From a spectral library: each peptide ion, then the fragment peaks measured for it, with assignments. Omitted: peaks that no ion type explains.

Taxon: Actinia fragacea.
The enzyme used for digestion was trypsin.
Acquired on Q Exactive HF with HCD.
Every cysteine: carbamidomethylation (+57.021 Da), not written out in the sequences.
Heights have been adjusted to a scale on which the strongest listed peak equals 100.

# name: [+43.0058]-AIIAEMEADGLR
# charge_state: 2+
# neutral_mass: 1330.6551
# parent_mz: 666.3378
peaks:
[102.055,1][immonium E] [104.053,1][immonium M] [115.051,6][b1] [157.134,7][int(IA-CO)] [158.093,2][y1-NH3]
[175.119,17][y1] [185.129,12][int(IA)] [199.181,5][int(II-CO)] [200.140,15][a2] [201.087,4][int(AE)]
[227.176,4][int(II)] [228.135,100][b2] [243.080,1][int(EM-H2O)] [261.091,2][int(EM)] [288.203,2][y2]
[298.213,4][int(IIA)] [313.224,6][a3] [314.171,7][int(IAE)] [328.198,1][y3-NH3] [332.128,2][int(AEM)]
[341.219,55][b3] [345.225,47][y3] [412.256,22][b4] [427.256,2][int(IIAE)] [443.225,1][y4-NH3]
[445.212,1][int(IAEM)] [460.252,10][y4] [461.172,1][int(AEME)] [514.263,1][y5-NH3] [531.289,20][y5]
[541.299,7][b5] [642.324,2][y6-H2O] [660.331,24][y6] [773.359,1][y7-H2O] [791.372,41][y7]
[902.403,8][y8-H2O] [920.414,58][y8] [973.434,3][y9-H2O] [991.451,82][y9] [1086.531,2][y10-H2O]
[1104.535,30][y10] [1217.617,2][y11]
//
How sure: probable

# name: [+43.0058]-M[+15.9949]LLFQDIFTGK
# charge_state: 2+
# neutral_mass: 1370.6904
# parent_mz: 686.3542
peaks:
[101.071,9][immonium Q] [104.053,32][immonium M] [120.081,66][immonium F] [129.103,20][y1-H2O] [147.113,11][y1]
[163.054,9][a1] [191.049,100][b1] [204.135,14][y2] [276.136,9][a2] [304.133,80][b2]
[305.182,24][y3] [391.161,15][int(FQD)] [417.217,16][b3] [452.251,25][y4] [504.245,10][int(LFQD)]
[565.334,10][y5] [680.359,12][y6] [808.415,14][y7] [955.487,61][y8] [1068.571,14][y9]
[1181.650,17][y10]
//
How sure: probable

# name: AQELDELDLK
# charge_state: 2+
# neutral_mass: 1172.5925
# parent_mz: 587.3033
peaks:
[101.071,8][immonium Q] [102.055,10][immonium E] [129.102,37][y1-H2O] [130.086,14][y1-NH3] [147.112,37][y1]
[183.076,67][b2-NH3] [200.102,100][b2] [201.123,10][int(LD-CO)] [215.139,11][int(EL-CO)] [229.118,8][int(LD)]
[242.186,6][y2-H2O] [243.134,10][int(EL)] [245.076,21][int(DE)] [260.196,54][y2] [312.118,11][b3-NH3]
[329.144,32][b3] [340.149,14][int(ELD-H2O)] [358.160,22][int(ELD)] [375.221,25][y3] [425.201,7][b4-NH3]
[471.241,6][int(LDEL)] [473.186,13][int(DELD)] [487.203,5][int(ELDE)] [488.307,20][y4] [542.778,15][y9-H2O(2+)]
[617.348,26][y5] [732.374,51][y6] [845.459,43][y7] [956.491,17][y8-H2O] [957.482,6][y8-NH3]
[974.501,92][y8] [1085.535,19][y9-NH3]
//
How sure: confident